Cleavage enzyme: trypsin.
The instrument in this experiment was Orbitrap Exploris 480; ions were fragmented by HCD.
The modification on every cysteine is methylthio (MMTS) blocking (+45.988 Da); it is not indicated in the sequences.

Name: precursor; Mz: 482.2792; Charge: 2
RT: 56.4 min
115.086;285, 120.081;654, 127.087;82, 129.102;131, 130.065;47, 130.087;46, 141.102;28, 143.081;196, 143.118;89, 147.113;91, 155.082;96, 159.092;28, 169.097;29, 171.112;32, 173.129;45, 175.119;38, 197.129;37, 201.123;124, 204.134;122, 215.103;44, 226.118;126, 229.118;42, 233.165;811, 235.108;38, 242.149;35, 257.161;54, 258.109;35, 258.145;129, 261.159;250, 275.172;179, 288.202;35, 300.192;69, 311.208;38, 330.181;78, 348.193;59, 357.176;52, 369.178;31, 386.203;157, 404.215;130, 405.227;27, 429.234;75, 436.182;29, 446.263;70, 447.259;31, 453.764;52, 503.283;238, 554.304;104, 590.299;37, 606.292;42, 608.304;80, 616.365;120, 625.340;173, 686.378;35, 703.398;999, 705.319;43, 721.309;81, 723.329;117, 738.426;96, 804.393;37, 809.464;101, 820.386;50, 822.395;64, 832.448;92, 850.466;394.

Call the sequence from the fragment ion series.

The 2+ precursor ion, m/z 482.2792, has neutral mass 962.544 Da.

From a start of water plus a proton (19.018), the y ions read from the C-terminal end:
y1 147.113: +128.095 = K
y2 275.172: +128.059 = Q
y3 404.215: +129.043 = E
y4 503.283: +99.068 = V
y5 616.365: +113.082 = L/I
y6 703.398: +87.033 = S
y7 850.466: +147.068 = F
Delta (MH+ - last y): 113.09 = L/I

The b series is read from the N-terminus and starts from a proton (1.007):
b2 261.159: +260.152 = maybe F + L/I; order not shown
b3 348.193: +87.034 = S

We match the spectrum to IFSIVEQK, calculated mass 962.544 Da. Note that the steps do not separate L from I.

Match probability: 0.99
Peaks accounted for: immonium F (120.08); y1-H2O (129.10); y1-NH3 (130.09); y1 (147.11); int. SI-CO (173.13); int. SI (201.12); int. VE (229.12); a2 (233.17); int. FS (235.11); y2-H2O (257.16); int. EQ (258.11); y2-NH3 (258.15); b2 (261.16); y2 (275.17); int. SIV (300.19); b3-H2O (330.18); b3 (348.19); int. VEQ (357.18); y3-H2O (386.20); y3 (404.22); int. SIVE (429.23); int. FSIV (447.26); y4 (503.28); y5 (616.37); y6-NH3 (686.38); y6 (703.40); y7-H2O (832.45); y7 (850.47)